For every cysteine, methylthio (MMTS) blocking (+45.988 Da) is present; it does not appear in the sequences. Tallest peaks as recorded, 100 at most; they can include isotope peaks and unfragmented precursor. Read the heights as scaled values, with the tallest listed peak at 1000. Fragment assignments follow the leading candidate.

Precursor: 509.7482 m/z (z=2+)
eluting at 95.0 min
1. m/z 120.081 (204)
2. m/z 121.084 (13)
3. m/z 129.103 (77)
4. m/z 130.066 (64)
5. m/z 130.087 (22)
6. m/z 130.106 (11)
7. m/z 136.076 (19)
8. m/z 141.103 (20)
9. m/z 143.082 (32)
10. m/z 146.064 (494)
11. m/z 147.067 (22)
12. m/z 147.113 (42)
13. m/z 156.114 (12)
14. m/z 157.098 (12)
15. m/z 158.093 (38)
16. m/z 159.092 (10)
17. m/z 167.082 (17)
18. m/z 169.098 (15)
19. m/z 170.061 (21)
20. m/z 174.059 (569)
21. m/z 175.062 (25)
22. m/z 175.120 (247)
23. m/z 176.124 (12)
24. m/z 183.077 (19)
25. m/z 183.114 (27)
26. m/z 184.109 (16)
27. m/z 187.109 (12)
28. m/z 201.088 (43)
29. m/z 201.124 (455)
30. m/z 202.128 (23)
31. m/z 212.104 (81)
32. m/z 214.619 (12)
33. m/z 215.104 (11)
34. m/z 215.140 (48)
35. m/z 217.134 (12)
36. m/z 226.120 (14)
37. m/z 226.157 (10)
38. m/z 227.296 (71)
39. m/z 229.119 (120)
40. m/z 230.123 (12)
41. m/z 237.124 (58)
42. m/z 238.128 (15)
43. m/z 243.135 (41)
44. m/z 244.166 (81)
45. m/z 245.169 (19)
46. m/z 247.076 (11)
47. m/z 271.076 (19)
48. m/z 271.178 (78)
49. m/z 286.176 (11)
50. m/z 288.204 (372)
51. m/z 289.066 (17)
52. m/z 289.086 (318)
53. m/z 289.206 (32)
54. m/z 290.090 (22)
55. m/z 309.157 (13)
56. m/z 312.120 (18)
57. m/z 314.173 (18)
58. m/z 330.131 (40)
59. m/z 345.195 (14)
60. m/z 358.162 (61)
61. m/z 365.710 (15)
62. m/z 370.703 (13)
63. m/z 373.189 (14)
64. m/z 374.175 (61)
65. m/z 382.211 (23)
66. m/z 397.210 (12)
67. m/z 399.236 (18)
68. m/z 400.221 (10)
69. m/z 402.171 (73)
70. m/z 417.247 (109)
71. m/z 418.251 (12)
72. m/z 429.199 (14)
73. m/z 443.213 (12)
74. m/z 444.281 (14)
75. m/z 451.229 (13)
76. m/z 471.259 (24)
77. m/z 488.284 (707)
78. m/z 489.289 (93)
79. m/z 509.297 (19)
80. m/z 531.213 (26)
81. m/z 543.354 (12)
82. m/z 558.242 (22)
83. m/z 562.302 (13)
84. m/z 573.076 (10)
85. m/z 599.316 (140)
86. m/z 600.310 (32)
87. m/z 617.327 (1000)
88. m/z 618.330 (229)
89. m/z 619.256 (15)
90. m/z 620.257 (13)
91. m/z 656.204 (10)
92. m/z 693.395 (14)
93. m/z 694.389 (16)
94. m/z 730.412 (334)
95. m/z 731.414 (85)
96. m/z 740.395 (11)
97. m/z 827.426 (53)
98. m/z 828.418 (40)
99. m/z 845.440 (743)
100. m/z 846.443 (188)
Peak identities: y(1) (175.120) | y(2) (288.204) | y(3) (417.247) | y(4) (488.284) | y(5) (617.327) | y(6) (730.412) | y(6)^2 (365.710) | y(7) (845.440) | b(1) (174.059) | b(2) (289.086) | b(3) (402.171) | b(4) (531.213) | y(1)-17 (158.093) | y(2)-17 (271.178) | y(3)-18 (399.236) | y(3)-17 (400.221) | y(4)-17 (471.259) | y(5)-18 (599.316) | y(7)-18 (827.426) | y(7)-17 (828.418) | b(2)-18 (271.076) | a(1) (146.064) | a(3) (374.175) | EA-18 internal (183.077) | EA internal (201.088) | DL-28 internal (201.124) | LE-28 internal (215.140) | DL internal (229.119) | LE internal (243.135) | EAE-18 internal (312.120) | LEA internal (314.173) | EAE internal (330.131) | DLE internal (358.162) | DLEA internal (429.199) | LEAE internal (443.213) | a(1) 13C (147.067) | b(1) 13C (175.062) | y(1) 13C (176.124) | DL-28 internal 13C (202.128) | DL internal 13C (230.123) | y(2) 13C (289.206) | b(2) 13C (290.090) | y(3) 13C (418.251) | y(4) 13C (489.289) | y(5) 13C (618.330) | y(6) 13C (731.414) | y(7) 13C (846.443)
Plausible peptides:
#1 (+42.01)-MDLEAEIR (99%)
Monoisotopic mass: 1017.4801 Da; Share of listed intensity explained: 84%

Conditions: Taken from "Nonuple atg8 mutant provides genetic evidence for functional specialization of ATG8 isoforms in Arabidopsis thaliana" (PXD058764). The biological source of the sample is Arabidopsis thaliana. Conditions of this sample: strain: Col-0; material: seedlings, 7-day-old; extract: streptavidin pull-down of biotinylated proteins, on-bead trypsin digest. Enzyme used for proteolysis: trypsin. Instrument and fragmentation method: Orbitrap Exploris 480, HCD.